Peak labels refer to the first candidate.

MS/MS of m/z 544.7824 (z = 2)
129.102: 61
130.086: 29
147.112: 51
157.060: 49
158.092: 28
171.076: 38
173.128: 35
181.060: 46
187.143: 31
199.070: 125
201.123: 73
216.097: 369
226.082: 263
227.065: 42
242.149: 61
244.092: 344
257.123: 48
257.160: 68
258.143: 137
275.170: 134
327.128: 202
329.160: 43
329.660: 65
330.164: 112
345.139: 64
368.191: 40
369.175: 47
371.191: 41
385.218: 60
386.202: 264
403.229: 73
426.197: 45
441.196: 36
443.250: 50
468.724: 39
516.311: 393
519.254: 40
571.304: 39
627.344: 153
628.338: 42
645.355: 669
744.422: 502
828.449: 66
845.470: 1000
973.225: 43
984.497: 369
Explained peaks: 147.112 -> y(1) +K, 275.170 -> y(2) +Q, 403.229 -> y(3) +Q, 516.311 -> y(4) +L, 645.355 -> y(5) +E, 744.422 -> y(6) +V, 845.470 -> y(7) +T, 244.092 -> b(2) +NE, 345.139 -> b(3) +T, 129.102 -> y(1)-H2O, 130.086 -> y(1)-NH3, 257.160 -> y(2)-H2O, 258.143 -> y(2)-NH3, 385.218 -> y(3)-H2O, 386.202 -> y(3)-NH3, 627.344 -> y(5)-H2O, 828.449 -> y(7)-NH3, 226.082 -> b(2)-H2O, 227.065 -> b(2)-NH3, 327.128 -> b(3)-H2O, 426.197 -> b(4)-H2O, 216.097 -> a(2), 173.128 -> internal TV-CO, 201.123 -> internal TV, 242.149 -> internal LQ, 257.123 -> internal QQ, 330.164 -> internal ETV, 371.191 -> internal ELQ, 443.250 -> internal TVEL
Peptide call: NETVELQQK
Confidence: secure
PTMs: none
Elemental formula: C45H77N13O18
Theoretical neutral mass: 1087.5510 Da
Error: -0.6 ppm
Intensity explained: 83%
Bonds covered: 7 of 8
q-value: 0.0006
Order taken from the database: N1-E2

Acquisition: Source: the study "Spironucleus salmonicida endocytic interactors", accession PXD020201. The sample was taken from Spironucleus salmonicida. The study looks at the endocytic system of Giardia lamblia and related metamonads, including clathrin heavy chain (CHC) and light chain across lineages. For Spironucleus salmonicida, HA-tagged CHC interactors were identified by native (non-cross-linked) co-immunoprecipitation, with co-IPs from non-transgenic wild-type parasites as controls. Experimental condition: extract: native anti-HA co-immunoprecipitation eluate. Digestion: trypsin. Instrument for these spectra: Orbitrap Fusion Lumos.